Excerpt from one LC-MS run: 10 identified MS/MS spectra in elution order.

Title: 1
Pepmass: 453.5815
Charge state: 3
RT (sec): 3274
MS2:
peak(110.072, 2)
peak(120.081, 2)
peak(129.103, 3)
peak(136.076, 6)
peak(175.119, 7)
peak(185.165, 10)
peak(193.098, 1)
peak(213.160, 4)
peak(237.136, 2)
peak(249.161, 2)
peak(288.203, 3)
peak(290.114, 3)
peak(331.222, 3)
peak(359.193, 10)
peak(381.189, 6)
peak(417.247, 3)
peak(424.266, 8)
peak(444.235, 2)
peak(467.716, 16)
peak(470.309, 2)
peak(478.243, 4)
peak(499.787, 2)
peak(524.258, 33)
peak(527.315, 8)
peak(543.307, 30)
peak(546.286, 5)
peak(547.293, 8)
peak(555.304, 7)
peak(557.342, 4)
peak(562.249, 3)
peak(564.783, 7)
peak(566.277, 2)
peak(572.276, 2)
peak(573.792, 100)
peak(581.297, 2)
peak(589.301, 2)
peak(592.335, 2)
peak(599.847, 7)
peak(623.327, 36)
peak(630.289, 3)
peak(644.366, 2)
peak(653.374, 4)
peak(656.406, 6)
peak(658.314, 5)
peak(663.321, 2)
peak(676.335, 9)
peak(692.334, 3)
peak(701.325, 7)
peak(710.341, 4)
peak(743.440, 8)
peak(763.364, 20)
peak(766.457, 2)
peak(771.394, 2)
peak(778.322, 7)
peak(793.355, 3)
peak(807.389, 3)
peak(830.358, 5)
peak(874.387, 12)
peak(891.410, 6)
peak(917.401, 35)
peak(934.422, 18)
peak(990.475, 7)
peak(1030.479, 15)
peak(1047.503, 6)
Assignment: IVVLSEEEERR (firm)
Peak annotations: 175.12 is y1, 185.17 is a2, 213.16 is b2, 331.22 is y2, 467.72 is y7^2+, 524.26 is y8^2+, 564.78 is y9-H2O^2+, 572.28 is y4-NH3, 573.79 is y9^2+, 589.30 is y4, 623.33 is y10^2+, 701.33 is y5-NH3, 830.36 is y6-NH3, 917.40 is y7-NH3, 934.42 is y7, 1030.48 is y8-NH3, 1047.50 is y8
Another precursor seems to contribute: YSVSPVVR/2 at m/z 453.76, with 470.31 is y4, 557.34 is y5, 656.41 is y6, 743.44 is y7

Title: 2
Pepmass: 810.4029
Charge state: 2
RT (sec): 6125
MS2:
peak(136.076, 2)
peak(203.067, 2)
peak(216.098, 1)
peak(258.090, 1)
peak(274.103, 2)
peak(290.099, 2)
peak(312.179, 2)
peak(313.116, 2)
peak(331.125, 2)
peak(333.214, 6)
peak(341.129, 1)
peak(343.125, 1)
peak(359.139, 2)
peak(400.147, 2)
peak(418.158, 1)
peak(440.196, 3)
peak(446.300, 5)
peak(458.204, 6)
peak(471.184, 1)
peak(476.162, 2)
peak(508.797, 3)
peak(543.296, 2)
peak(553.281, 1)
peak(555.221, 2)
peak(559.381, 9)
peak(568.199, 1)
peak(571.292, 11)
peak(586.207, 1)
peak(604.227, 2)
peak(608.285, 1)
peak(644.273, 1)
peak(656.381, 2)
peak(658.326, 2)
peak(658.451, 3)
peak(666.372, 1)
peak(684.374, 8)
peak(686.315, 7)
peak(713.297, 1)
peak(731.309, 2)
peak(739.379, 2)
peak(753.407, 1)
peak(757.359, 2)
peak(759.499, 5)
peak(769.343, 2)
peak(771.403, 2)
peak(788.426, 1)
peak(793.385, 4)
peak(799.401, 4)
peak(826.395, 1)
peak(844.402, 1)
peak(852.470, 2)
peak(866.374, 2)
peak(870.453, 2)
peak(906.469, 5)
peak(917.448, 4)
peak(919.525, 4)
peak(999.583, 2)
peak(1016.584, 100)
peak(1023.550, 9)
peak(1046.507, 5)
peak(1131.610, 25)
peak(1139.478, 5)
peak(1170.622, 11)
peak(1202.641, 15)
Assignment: GASDSADPC(cam)TVLISVK (firm)
Peak annotations: 203.07 is int(SD), 216.10 is b3, 258.09 is int(PC(cam)), 274.10 is int(ASD), 290.10 is int(SDS), 313.12 is b4-H2O, 331.13 is b4, 333.21 is y3, 341.13 is int(PC(cam)T-H2O), 359.14 is int(PC(cam)T), 400.15 is b5-H2O, 418.16 is b5, 446.30 is y4, 458.20 is int(PC(cam)TV), 471.18 is b6-H2O, 508.80 is y9^2+, 559.38 is y5, 571.29 is int(PC(cam)TVL), 586.21 is b7-H2O, 604.23 is b7, 658.45 is y6, 684.37 is int(PC(cam)TVLI), 759.50 is y7, 919.53 is y8, 1016.58 is y9, 1131.61 is y10, 1202.64 is y11

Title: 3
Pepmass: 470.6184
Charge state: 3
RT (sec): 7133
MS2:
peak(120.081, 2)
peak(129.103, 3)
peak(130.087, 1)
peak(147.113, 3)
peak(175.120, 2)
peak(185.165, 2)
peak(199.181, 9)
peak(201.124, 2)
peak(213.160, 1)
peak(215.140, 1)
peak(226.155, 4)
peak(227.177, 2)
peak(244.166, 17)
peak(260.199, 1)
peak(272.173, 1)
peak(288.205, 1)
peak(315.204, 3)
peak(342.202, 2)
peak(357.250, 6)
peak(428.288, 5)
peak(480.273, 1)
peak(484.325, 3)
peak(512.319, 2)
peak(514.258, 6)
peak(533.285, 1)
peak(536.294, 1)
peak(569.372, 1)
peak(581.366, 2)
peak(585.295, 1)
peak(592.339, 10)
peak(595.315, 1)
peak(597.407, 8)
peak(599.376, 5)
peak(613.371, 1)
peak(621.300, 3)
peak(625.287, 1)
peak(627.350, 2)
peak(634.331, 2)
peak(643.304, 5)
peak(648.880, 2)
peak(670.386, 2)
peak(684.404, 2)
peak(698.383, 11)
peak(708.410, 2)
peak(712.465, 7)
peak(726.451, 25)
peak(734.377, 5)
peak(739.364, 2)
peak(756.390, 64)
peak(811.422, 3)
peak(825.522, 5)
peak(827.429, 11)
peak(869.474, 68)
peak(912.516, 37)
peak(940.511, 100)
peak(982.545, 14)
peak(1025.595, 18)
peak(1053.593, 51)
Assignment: IILELREDIAPK (good)
Peak annotations: 129.10 is y1-H2O, 130.09 is y1-NH3, 147.11 is y1, 199.18 is a2, 226.16 is y2-H2O, 227.18 is b2, 244.17 is y2, 315.20 is y3, 428.29 is y4, 592.34 is y10^2+, 648.88 is y11^2+

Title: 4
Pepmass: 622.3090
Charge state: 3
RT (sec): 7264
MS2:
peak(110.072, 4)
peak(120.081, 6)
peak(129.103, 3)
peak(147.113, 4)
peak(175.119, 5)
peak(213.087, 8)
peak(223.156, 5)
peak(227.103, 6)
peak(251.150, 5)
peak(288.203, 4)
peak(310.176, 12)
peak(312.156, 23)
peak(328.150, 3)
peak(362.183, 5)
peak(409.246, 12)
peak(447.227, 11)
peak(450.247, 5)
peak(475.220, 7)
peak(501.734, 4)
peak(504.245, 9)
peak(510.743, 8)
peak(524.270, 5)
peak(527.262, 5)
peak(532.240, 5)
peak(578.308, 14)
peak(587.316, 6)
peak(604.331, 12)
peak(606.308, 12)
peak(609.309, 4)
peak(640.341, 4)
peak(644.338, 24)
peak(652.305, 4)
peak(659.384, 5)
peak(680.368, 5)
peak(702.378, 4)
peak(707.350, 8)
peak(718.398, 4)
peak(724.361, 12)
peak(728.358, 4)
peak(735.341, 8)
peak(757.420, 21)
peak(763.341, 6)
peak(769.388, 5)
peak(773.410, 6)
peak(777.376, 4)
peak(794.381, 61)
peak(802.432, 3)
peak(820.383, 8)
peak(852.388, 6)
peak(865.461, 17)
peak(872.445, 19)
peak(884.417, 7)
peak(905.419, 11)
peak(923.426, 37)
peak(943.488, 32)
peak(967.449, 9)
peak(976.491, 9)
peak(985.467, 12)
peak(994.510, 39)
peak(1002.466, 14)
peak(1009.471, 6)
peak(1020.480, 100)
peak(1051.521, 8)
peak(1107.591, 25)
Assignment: LTVPETGFPESEQQFR (good)
Peak annotations: 120.08 is immonium F, 175.12 is y1, 328.15 is int(PET), 450.25 is y3, 501.73 is y8-H2O^2+, 510.74 is y8^2+, 532.24 is int(PETGF), 578.31 is y4, 680.37 is b7-H2O, 707.35 is y5, 794.38 is y6, 905.42 is y7-H2O, 923.43 is y7, 1002.47 is y8-H2O, 1020.48 is y8
Another precursor seems to contribute: HLEFLEDTLK/2 at m/z 622.83, with 147.11 is y1, 251.15 is b2, 527.26 is b4, 718.40 is y6, 769.39 is b6, 884.42 is b7, 985.47 is b8, 994.51 is y8, 1107.59 is y9

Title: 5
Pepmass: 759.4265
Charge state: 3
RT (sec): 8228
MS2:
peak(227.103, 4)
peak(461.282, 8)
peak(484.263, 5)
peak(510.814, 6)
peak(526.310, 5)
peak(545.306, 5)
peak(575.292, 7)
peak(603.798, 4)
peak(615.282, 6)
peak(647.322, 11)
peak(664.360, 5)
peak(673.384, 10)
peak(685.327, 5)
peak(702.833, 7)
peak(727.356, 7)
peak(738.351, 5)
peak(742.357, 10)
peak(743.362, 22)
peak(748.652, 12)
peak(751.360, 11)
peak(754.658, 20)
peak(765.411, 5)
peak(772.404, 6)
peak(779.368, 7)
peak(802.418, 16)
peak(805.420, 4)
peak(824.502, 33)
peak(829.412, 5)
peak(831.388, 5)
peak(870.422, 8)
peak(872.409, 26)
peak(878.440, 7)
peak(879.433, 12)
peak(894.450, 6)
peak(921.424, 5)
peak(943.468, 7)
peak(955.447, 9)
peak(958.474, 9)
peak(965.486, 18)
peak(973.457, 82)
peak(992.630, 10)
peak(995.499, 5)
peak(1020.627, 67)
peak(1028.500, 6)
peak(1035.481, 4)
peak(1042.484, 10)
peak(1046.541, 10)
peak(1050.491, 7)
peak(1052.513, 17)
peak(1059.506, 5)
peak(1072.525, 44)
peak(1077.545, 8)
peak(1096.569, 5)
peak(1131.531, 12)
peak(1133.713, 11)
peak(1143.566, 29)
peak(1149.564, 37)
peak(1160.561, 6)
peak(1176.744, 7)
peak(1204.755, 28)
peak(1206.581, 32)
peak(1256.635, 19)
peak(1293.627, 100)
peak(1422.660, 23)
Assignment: LATLRPTAPVLAVTEC(cam)VHTAR (good)
Peak annotations: 461.28 is b9^2+, 484.26 is y4, 510.81 is b10^2+, 743.36 is y6, 824.50 is b8, 872.41 is y7, 955.45 is y8-H2O, 973.46 is y8, 992.63 is a10, 1020.63 is b10, 1072.53 is y9, 1133.71 is b11, 1143.57 is y10, 1176.74 is a12, 1204.76 is b12, 1256.64 is y11

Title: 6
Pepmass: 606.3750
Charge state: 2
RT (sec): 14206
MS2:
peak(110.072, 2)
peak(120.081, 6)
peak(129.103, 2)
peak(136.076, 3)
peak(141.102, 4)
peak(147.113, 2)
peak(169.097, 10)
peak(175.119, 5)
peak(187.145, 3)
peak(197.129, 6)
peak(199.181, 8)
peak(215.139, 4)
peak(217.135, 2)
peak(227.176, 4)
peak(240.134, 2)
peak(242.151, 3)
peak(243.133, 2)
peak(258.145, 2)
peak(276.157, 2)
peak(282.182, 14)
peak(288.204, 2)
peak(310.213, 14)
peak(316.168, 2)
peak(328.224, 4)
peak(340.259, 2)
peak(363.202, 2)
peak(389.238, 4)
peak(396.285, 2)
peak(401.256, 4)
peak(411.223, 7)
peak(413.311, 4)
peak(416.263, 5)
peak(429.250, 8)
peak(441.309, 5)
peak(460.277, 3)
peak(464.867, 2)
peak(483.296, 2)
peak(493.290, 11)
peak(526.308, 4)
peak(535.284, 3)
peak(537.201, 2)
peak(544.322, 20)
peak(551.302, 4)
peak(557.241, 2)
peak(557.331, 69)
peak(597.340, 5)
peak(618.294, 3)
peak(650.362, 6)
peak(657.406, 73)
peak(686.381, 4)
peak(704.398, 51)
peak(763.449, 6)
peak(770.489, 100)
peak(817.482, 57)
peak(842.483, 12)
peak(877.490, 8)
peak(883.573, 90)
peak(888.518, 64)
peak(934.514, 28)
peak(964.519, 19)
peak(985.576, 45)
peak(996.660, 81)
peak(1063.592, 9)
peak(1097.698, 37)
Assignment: LLPALFPALEK (firm)
Peak annotations: 120.08 is immonium F, 129.10 is y1-H2O, 147.11 is y1, 199.18 is a2, 227.18 is b2, 258.15 is y2-H2O, 276.16 is y2, 282.18 is int(LPA), 316.17 is int(FPA), 389.24 is y3, 411.22 is int(PALE), 429.25 is int(PALF), 460.28 is y4, 493.29 is y9^2+, 557.33 is y5, 597.34 is int(PALFPA), 704.40 is y6, 817.48 is y7, 888.52 is y8, 985.58 is y9

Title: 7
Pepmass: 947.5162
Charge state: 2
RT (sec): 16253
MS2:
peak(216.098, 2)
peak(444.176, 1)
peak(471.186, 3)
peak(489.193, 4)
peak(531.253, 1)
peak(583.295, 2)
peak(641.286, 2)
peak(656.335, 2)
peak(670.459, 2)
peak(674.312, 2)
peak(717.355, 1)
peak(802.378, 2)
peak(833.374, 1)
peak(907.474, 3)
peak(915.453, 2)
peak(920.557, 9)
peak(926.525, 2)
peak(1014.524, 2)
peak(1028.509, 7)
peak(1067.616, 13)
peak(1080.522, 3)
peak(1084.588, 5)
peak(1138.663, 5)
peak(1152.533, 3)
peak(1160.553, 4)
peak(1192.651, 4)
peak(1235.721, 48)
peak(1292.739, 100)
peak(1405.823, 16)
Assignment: SDTGGAIGPAFSYGLLLVR (good)
Peak annotations: 216.10 is int(TGG), 471.19 is b6-H2O, 489.19 is b6, 641.29 is b8-H2O, 670.46 is y6, 920.56 is y8, 1067.62 is y9, 1138.66 is y10, 1235.72 is y11, 1292.74 is y12, 1405.82 is y13

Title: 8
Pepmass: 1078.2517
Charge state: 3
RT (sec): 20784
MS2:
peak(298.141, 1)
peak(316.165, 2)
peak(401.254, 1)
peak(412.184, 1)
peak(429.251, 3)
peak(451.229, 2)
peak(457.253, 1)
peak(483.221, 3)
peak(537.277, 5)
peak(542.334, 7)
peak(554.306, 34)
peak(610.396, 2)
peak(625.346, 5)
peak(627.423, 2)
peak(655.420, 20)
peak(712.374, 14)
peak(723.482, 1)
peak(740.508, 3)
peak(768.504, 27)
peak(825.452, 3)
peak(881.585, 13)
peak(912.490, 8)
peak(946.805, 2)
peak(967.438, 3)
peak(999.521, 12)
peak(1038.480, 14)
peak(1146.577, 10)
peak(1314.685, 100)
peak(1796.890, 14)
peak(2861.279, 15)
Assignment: LPAFLLLLPQAATSPAENAPAFSSLSAPPANR (good)
Peak annotations: 298.14 is int(PAE), 316.17 is int(PAF), 401.25 is a4, 412.18 is int(PAEN), 429.25 is b4, 457.25 is y4, 483.22 is int(PAENA), 537.28 is y5-NH3, 542.33 is b5, 554.31 is y5, 625.35 is y6, 627.42 is a6, 655.42 is b6, 712.37 is y7, 740.51 is a7, 768.50 is b7, 825.45 is y8, 881.59 is b8, 912.49 is y9, 999.52 is y10, 1146.58 is y11, 1314.69 is y13, 1796.89 is y18

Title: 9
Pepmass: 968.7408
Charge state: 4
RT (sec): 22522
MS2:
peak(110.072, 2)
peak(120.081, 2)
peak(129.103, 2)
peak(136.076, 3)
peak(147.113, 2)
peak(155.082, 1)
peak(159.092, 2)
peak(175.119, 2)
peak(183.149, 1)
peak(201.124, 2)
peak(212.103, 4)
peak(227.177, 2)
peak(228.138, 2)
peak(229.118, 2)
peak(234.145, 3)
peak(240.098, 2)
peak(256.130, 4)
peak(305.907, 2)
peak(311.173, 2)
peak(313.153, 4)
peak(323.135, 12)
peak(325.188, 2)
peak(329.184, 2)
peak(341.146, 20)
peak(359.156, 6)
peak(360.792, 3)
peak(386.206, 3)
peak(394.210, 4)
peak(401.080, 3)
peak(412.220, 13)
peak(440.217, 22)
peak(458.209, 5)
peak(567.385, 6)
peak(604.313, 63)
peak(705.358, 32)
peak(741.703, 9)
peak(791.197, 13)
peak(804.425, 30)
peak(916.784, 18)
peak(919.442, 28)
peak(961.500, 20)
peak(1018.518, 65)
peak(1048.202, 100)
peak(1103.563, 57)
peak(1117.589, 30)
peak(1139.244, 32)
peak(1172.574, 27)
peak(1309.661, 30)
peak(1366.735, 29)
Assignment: EGATVSSVSPNLLFQHVVQFFSHNEVVDVTPC(cam)LSK (good)
Peak annotations: 110.07 is immonium H, 120.08 is immonium F, 129.10 is y1-H2O, 147.11 is y1, 201.12 is int(TV), 212.10 is int(PN), 227.18 is int(LL), 229.12 is int(EV), 234.15 is y2, 240.10 is b3-H2O, 325.19 is int(PNL), 341.15 is b4-H2O, 359.16 is b4, 394.21 is y7-NH3^2+, 412.22 is int(SPNL), 440.22 is b5-H2O, 458.21 is int(VTPC(cam)), 604.31 is y5, 705.36 is y6, 804.43 is y7, 919.44 is y8, 1018.52 is y9, 1117.59 is y10

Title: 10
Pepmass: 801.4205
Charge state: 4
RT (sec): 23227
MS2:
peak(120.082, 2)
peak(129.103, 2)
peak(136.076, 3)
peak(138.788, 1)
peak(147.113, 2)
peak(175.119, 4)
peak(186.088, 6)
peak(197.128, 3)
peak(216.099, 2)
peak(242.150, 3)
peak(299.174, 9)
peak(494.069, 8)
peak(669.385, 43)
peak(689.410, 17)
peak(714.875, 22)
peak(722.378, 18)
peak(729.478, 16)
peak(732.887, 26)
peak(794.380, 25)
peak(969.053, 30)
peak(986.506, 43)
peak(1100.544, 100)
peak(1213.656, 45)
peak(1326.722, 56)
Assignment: GQLIGSQFLSQLQSLM(ox)ELINSTEPHFIR (good)
Peak annotations: 120.08 is immonium F, 175.12 is y1, 186.09 is b2, 216.10 is int(SQ), 242.15 is int(QL), 299.17 is b3, 669.39 is y5, 986.51 is y8, 1100.54 is y9, 1213.66 is y10, 1326.72 is y11

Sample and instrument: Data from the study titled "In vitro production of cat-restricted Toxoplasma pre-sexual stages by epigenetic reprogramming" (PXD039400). Organisms in this study: Homo sapiens and Toxoplasma gondii RH. The sample: strain: RH AP2XII-1 mAID / AP2XI-2 mAID; material: infected human foreskin fibroblast cells; genotype: AP2XII-1 and AP2XI-2 conditional double knockdown (auxin-inducible degron); treatment: indole-3-acetic acid (AP2 depletion); time: 48 h; medium: DMEM with 10% fetal bovine serum. Cleaved with trypsin. Mass spectrometer: Q Exactive HF.